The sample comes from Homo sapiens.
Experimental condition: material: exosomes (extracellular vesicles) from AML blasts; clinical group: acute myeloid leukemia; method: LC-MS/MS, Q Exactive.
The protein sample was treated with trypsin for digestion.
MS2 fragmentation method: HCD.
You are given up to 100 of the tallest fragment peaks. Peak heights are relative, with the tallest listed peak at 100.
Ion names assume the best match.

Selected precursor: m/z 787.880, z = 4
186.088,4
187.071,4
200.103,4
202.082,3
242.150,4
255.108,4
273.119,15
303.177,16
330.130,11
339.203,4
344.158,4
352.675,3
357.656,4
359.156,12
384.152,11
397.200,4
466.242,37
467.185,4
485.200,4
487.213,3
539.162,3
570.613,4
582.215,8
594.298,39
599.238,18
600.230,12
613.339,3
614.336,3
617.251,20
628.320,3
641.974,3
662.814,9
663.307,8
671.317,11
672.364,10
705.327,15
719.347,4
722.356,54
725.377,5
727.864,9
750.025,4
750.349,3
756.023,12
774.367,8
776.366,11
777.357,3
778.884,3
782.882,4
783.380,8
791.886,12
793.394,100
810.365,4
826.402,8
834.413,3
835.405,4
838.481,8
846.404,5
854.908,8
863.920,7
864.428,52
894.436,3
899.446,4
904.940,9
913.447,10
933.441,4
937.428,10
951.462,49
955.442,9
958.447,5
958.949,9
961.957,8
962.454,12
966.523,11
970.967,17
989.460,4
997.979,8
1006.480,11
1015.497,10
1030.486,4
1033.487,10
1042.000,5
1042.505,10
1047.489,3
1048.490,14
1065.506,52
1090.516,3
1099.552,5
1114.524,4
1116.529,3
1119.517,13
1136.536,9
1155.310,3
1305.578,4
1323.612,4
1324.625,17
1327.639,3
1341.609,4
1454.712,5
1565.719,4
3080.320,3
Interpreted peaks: int GQ (186.088), int DA (187.071), int AQ (200.103), int NS (202.082), int LQ (242.150), b3-H2O (255.108), b3 (273.119), y2 (303.177), int PLQ (339.203), int AANS (344.158), int SGVD (359.156), b4-NH3 (384.152), y6++ (397.200), y3 (466.242), b5-NH3 (485.200), y4 (594.298), b6-H2O (599.238), b6-NH3 (600.230), b6 (617.251), b12++ (671.317), y5-NH3 (705.327), b13-NH3++ (719.347), y5 (722.356), int PLQKEE (725.377), b13++ (727.864), y21+++ (774.367), y6-NH3 (776.366), b14-H2O++ (782.882), b14-H2O++ iso1 (783.380), b14++ (791.886), y6 (793.394), b8-NH3 (810.365), b15-H2O++ (826.402), b15++ (835.405), b16-H2O++ (854.908), b16++ (863.920), y7 (864.428), b17-NH3++ (904.940), b17++ (913.447), b9-H2O (937.428), y8 (951.462), b9 (955.442), b18-H2O++ (961.957), b18-NH3++ (962.454), b18++ (970.967), b19++ (1006.480), b20-NH3++ (1033.487), b20++ (1042.000), b20++ iso1 (1042.505), y9-H2O (1047.489), y9-NH3 (1048.490), y9 (1065.506), b21-NH3++ (1090.516), y10-NH3 (1119.517), y10 (1136.536), y12-NH3 (1305.578), b12-H2O (1323.612), b12-H2O iso1 (1324.625), b13 (1454.712), y15 (1565.719)
Matches:
- QSGQTDPLQKEELQSGVDAANSAAQQYQR isolated at M+1 (prob. 90%)
Calculated monoisotopic mass: 3146.4865 Da | Explained intensity: 80% | Bonds covered: 20 of 28 | Stretches of unproven order: Q1-G3, Q4-D6, P7-L8, K10-E12, Q28-R29